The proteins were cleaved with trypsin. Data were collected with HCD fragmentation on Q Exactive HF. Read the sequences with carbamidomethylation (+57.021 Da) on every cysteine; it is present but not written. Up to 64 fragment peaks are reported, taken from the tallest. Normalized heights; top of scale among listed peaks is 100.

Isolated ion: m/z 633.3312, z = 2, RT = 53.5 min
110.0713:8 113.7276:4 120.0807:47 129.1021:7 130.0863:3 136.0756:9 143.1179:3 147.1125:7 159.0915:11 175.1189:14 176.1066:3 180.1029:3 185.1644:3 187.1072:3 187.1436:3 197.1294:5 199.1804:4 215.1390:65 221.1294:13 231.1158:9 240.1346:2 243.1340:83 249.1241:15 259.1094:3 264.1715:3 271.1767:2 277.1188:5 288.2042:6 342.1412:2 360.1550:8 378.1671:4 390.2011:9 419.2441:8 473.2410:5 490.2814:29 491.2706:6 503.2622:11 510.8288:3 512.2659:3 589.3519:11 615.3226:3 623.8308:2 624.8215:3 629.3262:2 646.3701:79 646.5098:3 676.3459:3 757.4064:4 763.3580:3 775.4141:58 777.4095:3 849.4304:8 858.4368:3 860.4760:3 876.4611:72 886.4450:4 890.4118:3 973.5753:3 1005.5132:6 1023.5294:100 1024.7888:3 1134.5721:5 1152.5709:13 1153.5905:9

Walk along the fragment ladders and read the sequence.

The precursor ion (m/z 633.3312, charge 2+) has a neutral mass of 1264.648 Da.

Take water plus a proton (19.018) as the start and read the y series from the C-terminus:
y1 175.1189: +156.1011 = R
y2 288.2042: +113.0853 = L/I
y3 419.2441: +131.0399 = M
y4 490.2814: +71.0373 = A
y5 589.3519: +99.0705 = V
y6 646.3701: +57.0182 = G
y7 775.4141: +129.0440 = E
y8 876.4611: +101.0470 = T
y9 1023.5294: +147.0683 = F
y10 1152.5709: +129.0415 = E
Intact peptide (MH+) less the final y ion: 113.08 = L/I

b-ion ladder, read starting at the N-terminus, from a single proton (1.007):
b2 243.1340: +242.1267 = a gap (could be E + L/I, or K + N, in either order)
b3 390.2011: +147.0671 = F

The peptide that matches is LEFTEGVAMLR, with a calculated mass of 1264.649 Da. The masses do not tell L from I, so that choice is not read from the ladders.

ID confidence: confident
Fragment matches: [(120.0807, "Imm-F"), (175.1189, "y1"), (215.1390, "a2"), (221.1294, "internal-FT-CO"), (243.1340, "b2"), (249.1241, "internal-FT"), (259.1094, "internal-EF-H2O"), (271.1767, "y2-NH3"), (277.1188, "internal-EF"), (288.2042, "y2"), (360.1550, "internal-EFT-H2O"), (378.1671, "internal-EFT"), (390.2011, "b3"), (419.2441, "y3"), (473.2410, "b4-H2O"), (490.2814, "y4"), (503.2622, "y9-H2O²⁺"), (512.2659, "y9²⁺"), (589.3519, "y5"), (624.8215, "p-NH3²⁺"), (646.3701, "y6"), (757.4064, "y7-H2O"), (775.4141, "y7"), (876.4611, "y8"), (1005.5132, "y9-H2O"), (1023.5294, "y9"), (1134.5721, "y10-H2O"), (1152.5709, "y10")]